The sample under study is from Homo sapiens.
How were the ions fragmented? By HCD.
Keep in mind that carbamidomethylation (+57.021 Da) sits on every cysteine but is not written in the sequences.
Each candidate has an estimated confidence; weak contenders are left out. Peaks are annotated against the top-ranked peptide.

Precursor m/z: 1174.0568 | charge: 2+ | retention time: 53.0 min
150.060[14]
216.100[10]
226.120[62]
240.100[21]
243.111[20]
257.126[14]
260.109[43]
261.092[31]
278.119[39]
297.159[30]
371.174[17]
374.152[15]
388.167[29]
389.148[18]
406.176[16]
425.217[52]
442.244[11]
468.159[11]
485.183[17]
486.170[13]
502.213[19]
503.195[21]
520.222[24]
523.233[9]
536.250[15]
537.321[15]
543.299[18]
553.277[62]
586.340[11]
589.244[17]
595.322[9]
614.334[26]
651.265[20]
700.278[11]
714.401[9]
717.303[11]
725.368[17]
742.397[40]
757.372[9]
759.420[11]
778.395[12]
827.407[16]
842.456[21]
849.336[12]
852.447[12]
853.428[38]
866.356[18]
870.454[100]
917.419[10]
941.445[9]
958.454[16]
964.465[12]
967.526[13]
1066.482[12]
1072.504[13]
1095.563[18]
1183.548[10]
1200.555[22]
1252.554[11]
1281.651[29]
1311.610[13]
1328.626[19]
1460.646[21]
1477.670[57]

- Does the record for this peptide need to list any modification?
  The answer is no.

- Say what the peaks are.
  y1 +M at 150.06 | y2 +Q at 278.12 | y3 +Q at 406.18 | y4 +N at 520.22 | y5 +M at 651.27 | y7 +SQ at 866.36 | y9 +SL at 1066.48 | y10 +W at 1252.55 | y12 +PQ at 1477.67 | b5 at 543.30 | b6 +A at 614.33 | b7 +Q at 742.40 | b8 +Q at 870.45 | b10 +PQ at 1095.56 | b11 +W at 1281.65 | y2-H2O at 260.11 | y2-NH3 at 261.09 | y3-H2O at 388.17 | y3-NH3 at 389.15 | y4-H2O at 502.21 | y4-NH3 at 503.20 | y7-NH3 at 849.34 | y12-NH3 at 1460.65 | b7-NH3 at 725.37 | b8-H2O at 852.45 | b8-NH3 at 853.43 | a6 at 586.34 | a7 at 714.40 | a8 at 842.46 | internal SQ at 216.10 | internal PQ at 226.12 | internal NQ at 243.11 | internal QQ at 257.13 | internal PQA at 297.16 | internal QMN at 374.15 | internal PQAQ at 425.22 | internal PQAQQ at 553.28

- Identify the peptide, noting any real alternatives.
  FGLPQAQQPQWSLSQMNQQM
Match confidence: very strong

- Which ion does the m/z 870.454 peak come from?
  The ion at m/z 870.454 is b8, corresponding to the first 8 residues (FGLPQAQQ), charge 1+.

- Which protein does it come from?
  Stromal membrane-associated protein 1 (SMAP1, Q8IYB5), residues 409 to 428.

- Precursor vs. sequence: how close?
  Calculated m/z 1174.0515 implies an error of +4.5 ppm.